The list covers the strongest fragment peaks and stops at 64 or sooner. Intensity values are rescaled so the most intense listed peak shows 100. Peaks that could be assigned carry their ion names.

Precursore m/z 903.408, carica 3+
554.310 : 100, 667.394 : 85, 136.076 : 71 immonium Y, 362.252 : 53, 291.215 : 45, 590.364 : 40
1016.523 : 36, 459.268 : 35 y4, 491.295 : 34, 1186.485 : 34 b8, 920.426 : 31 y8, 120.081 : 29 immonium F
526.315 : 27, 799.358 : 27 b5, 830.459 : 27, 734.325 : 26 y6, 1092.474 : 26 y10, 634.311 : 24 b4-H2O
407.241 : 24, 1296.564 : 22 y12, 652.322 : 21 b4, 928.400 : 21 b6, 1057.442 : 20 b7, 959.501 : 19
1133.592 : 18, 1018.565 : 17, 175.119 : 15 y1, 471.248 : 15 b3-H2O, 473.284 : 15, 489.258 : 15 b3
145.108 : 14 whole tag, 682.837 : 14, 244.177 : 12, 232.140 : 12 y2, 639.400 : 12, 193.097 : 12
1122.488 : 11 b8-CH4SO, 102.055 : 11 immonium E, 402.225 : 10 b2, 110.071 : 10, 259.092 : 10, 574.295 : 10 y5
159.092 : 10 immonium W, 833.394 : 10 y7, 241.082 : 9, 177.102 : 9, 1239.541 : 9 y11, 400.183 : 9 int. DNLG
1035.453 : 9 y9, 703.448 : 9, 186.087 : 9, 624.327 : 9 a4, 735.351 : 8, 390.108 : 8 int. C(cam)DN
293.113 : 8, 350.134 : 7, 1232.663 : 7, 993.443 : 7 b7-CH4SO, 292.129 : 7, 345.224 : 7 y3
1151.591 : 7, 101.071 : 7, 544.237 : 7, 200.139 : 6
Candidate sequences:
#1 (itraq4)-AWSYM(ox)EEEILGFGDSVC(cam)DNLGR 99%
PTMs: an iTRAQ 4-plex tag on the N-terminus, oxidation on M5 and carbamidomethylation on C17
Formula: C114[13C]3H174N29[15N]O40S2
Intensity explained: 45%
Cleavages seen: 19 of 21
Protein match: Acrosin-binding protein (Acrbp, Q3V140)
Protein positions: 342-363
Species: Mus musculus
Observed mass: 2707.202 Da
Order not shown by the fragments: A1-W2

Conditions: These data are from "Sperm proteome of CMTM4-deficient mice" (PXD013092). This one is from Mus musculus. Recorded for this sample: material: sperm; itraq mix: Cmtm4 knockout and wild type. Protease: trypsin. Spectra were acquired on Q Exactive.